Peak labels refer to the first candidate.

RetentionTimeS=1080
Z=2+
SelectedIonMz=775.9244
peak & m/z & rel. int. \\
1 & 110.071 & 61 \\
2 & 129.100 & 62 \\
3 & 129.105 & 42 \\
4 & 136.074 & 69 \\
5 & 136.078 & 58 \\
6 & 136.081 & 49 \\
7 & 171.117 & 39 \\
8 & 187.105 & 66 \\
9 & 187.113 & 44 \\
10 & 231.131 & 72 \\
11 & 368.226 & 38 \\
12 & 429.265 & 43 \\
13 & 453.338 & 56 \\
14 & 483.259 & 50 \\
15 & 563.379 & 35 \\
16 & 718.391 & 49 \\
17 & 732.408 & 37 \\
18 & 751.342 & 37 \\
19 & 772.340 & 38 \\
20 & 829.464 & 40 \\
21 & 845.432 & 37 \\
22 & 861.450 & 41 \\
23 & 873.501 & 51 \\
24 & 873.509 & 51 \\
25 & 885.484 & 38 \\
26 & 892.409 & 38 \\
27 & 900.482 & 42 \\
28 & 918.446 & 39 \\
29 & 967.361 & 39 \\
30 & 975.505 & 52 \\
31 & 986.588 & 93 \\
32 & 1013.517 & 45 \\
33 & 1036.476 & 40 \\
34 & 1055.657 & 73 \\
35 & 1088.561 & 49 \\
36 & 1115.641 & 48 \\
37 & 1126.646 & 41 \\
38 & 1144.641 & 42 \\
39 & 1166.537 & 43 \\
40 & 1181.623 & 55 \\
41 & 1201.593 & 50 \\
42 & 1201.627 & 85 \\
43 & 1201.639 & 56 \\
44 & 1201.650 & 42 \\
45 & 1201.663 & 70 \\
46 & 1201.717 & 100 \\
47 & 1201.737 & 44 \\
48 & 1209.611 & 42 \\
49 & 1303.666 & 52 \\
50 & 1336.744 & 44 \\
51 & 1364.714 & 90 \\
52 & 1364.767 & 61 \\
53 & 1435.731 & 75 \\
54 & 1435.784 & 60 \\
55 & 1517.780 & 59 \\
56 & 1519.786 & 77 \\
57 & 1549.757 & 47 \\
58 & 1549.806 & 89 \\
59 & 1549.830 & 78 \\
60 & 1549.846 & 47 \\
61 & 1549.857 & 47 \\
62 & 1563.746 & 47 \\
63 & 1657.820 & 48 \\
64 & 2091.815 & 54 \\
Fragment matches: 110.07 (H immonium); 136.07 (Y immonium); 187.11 (y2); 483.26 (PGQIS internal); 718.39 (b14^2); 845.43 (y9-H2O); 873.50 (b8); 986.59 (b9); 1126.65 (b11-H2O); 1144.64 (b11); 1201.66 (b12); 1336.74 (a13); 1364.71 (b13); 1435.78 (b14)
Suggested sequence: IILNHPGQISAGYAP
Posterior probability: 90%
PTMs: none
Calculated monoisotopic mass: 1549.8253 Da
Error: +5.8 ppm
Share of listed intensity explained: 24%
Backbone bonds with an ion: 6 of 14
Order not shown by the fragments: I1-Q8, S10-A11

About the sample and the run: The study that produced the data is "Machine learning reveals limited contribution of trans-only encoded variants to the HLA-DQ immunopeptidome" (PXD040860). Origin (species): Homo sapiens. Recorded for this sample: run type: fraction series; strain: IHW09013; material: HLA-homozygous B lymphoblastoid cells; medium: RPMI with 15% fetal bovine serum and sodium pyruvate; extract: HLA-DQ-bound peptides (SPVL3 antibody affinity eluate); fraction: RP-HPLC fraction 21. Proteolytic digestion was not part of the sample preparation. The peptides were measured on TripleTOF 5600.